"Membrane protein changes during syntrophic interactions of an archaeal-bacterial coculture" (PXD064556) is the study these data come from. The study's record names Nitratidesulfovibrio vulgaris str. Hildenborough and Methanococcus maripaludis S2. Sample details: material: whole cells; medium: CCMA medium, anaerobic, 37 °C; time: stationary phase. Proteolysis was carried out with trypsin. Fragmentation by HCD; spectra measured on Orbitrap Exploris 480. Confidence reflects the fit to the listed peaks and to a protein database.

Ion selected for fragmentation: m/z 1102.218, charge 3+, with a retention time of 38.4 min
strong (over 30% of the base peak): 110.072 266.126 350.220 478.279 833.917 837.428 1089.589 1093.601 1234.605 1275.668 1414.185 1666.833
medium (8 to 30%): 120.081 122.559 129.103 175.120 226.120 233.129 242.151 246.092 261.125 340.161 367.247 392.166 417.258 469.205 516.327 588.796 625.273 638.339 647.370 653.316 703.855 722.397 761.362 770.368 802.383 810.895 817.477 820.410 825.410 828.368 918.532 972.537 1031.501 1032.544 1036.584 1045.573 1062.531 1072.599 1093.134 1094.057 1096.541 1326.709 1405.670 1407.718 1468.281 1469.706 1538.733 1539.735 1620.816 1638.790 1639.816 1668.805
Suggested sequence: VLHQPFDPQNEFSVPYMWGNTGLMVNRK
How sure: 99%
Calculated monoisotopic mass: 3303.5958 Da
Explained intensity: 76%
Cleavages seen: 17 of 27
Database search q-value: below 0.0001
Protein: Polyamine ABC transporter, periplasmic polyamine-binding protein (DVU_0095, Q72FW8)
Protein positions: 111-138
Taxon: Nitratidesulfovibrio vulgaris
Measured neutral mass: 3303.632 Da
Order taken from the database: V1-H3, P5-F6, P8-Q9, F12-S13, P15-Y16, G19-N20, G22-L23, N26-K28
Fragment assignments: 110.072: Imm-H | 120.081: Imm-F | 129.103: y1-H2O | 226.120: QP internal | 233.129: PY-CO internal | 261.125: PY internal | 266.126: HQ internal | 340.161: PQN internal | 350.220: b3 | 392.166: PYM internal | 417.258: y3 | 469.205: PQNE internal | 478.279: b4 | 516.327: y4 | 588.796: b10(2+) | 638.339: y11(2+) | 647.370: y5 | 653.316: b11(2+) | 703.855: y12(2+) | 722.397: b6 | 761.362: b13-H2O(2+) | 770.368: b13(2+) | 810.895: b14-H2O(2+) | 817.477: y7 | 820.410: b7-NH3 | 825.410: y14-NH3(2+) | 833.917: y14(2+) | 837.428: b7 | 918.532: y8 | 1062.531: b9 | 1089.589: y10 | 1096.541: parent-NH3(3+) | 1234.605: y21(2+) | 1275.668: y11 | 1405.670: y24-NH3(2+) | 1414.185: y24(2+) | 1469.706: y25-NH3(2+) | 1539.735: b13 | 1638.790: b14 | 1666.833: y14